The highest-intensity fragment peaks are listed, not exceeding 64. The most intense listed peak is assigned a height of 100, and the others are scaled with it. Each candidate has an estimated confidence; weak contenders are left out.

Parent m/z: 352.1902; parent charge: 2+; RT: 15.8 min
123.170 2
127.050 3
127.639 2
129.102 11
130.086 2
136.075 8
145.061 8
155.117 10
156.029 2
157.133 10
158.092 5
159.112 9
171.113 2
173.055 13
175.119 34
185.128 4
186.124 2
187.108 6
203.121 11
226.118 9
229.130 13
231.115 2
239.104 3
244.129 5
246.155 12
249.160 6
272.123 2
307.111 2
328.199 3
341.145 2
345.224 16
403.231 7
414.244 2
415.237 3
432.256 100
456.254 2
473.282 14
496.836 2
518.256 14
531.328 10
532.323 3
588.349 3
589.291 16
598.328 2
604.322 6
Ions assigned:
* 432.256 = y4
* 173.055 = b2
* 531.328 = y5
* 145.061 = a2
* 244.129 = a3
* 272.123 = b3
* 598.328 = b6
* 414.244 = y4-H2O
Candidate: GDVLGRS
Match confidence: 0.70
Runners-up: something else (confidence 0.30)

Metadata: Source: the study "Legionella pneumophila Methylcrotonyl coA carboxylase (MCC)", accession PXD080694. Species in the dataset: Legionella pneumophila subsp. pneumophila and Legionella pneumophila subsp. pneumophila str. Philadelphia 1. Conditions of this sample: strain: Philadelphia 1 (ATCC 33152); extract: StrepXT affinity purification, SDS-PAGE gel band. The protease used was trypsin. Source instrument: Orbitrap Exploris 240.